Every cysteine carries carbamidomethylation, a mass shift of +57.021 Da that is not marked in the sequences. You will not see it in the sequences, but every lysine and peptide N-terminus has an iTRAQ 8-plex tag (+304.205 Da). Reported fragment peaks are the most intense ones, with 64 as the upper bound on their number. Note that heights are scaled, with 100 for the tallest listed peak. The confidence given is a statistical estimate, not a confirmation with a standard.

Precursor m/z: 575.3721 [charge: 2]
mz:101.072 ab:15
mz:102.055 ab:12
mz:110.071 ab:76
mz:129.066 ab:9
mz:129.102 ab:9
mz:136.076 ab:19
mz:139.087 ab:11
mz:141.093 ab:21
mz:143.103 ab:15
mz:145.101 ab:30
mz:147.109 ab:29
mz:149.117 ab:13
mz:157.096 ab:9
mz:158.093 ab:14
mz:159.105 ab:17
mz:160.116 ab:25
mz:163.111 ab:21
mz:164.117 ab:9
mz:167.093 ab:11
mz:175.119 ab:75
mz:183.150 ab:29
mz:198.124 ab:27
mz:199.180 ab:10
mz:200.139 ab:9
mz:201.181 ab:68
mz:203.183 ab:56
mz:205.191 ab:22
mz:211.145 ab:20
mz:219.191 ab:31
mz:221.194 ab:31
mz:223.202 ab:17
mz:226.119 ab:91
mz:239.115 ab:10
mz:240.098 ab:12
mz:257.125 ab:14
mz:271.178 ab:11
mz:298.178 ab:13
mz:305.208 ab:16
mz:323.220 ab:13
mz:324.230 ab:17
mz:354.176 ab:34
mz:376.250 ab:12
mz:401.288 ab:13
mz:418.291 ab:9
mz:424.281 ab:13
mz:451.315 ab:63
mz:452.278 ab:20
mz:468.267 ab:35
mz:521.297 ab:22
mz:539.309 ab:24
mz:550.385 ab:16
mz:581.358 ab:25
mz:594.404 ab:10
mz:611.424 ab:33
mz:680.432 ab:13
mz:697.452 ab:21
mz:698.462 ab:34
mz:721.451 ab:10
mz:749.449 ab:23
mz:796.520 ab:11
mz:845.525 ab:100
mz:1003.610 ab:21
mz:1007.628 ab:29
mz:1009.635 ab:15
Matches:
* FSPILIR [90%]
Modified residues: only the fixed ones
Calculated monoisotopic mass: 1148.7224 Da
Mass error: +6.3 ppm
Matched intensity: 19%
Cleavages seen: 4 of 6
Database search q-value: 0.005
Peak assignments:
175.119 y_1+
401.288 y_3+
611.424 y_5+
698.462 y_6+
452.278 b_1+
539.309 b_2+
749.449 b_4+
158.093 y_1-NH3+
271.178 y_2-NH3+
594.404 y_5-NH3+
521.297 b_2-H2O+
424.281 a_1+
721.451 a_4+

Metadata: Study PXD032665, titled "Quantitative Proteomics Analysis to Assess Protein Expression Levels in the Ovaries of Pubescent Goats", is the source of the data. Sample source (organism): Capra hircus. Recorded for this sample: strain: Anhui white goat; material: ovary; itraq mix: prepubertal and pubertal ovaries. Proteins were cut into peptides with trypsin. Tandem mass spectra were obtained on Q Exactive HF.